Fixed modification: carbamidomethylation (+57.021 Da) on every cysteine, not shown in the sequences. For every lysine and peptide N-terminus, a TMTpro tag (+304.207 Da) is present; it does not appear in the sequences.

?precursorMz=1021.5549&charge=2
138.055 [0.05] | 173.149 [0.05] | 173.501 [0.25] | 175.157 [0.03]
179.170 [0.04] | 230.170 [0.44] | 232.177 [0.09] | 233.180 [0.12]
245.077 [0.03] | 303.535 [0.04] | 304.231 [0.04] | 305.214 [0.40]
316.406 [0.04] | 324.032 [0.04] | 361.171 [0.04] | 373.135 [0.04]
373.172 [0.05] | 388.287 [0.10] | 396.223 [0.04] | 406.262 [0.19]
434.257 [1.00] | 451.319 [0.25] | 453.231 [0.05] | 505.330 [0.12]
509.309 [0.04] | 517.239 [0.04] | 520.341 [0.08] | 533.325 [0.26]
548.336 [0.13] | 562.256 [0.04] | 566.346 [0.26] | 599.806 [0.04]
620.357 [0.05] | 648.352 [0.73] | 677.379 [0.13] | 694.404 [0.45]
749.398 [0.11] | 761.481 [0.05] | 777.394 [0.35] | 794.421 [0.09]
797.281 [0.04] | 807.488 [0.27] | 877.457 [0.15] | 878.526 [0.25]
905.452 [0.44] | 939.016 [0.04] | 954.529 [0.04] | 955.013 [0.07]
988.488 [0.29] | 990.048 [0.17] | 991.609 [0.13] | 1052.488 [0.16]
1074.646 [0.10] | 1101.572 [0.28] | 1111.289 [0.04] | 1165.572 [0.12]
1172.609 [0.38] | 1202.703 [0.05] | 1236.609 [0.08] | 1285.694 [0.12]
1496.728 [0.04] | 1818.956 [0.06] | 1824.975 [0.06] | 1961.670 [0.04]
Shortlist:
  EVDEQM[Oxidation]LAIQNK [99%]
PTMs: oxidation on M6
Calculated monoisotopic mass: 2041.1011 Da
Mass error: -2.9 ppm
Share of listed intensity explained: 58%
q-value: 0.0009
Species: Rattus norvegicus
Measured neutral mass: 2041.095 Da
Order taken from the database: I9-N11
Identified fragments:
  434.257 b(1)
  648.352 b(3)
  905.452 b(5)
  305.214 whole tag
  1172.609 b(8)-CH4SO
  777.394 b(4)
  988.488 b(6)-CH4SO
  1101.572 b(7)-CH4SO
  533.325 b(2)
  451.319 y(1)
  406.262 a(1)
  1052.488 b(6)
  877.457 a(5)
  548.336 y(2)-NH3
  1285.694 b(9)-CH4SO
  505.330 a(2)
  1165.572 b(7)
  749.398 a(4)
  1236.609 b(8)
  620.357 a(3)
  373.135 int DEQ

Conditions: Origin (species): Rattus norvegicus. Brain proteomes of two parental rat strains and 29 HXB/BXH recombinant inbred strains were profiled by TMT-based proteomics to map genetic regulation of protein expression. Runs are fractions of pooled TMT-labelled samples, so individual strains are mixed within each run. Experimental condition: material: whole brain. The proteins had been digested by trypsin. Note that the data were acquired on Orbitrap Fusion with HCD fragmentation.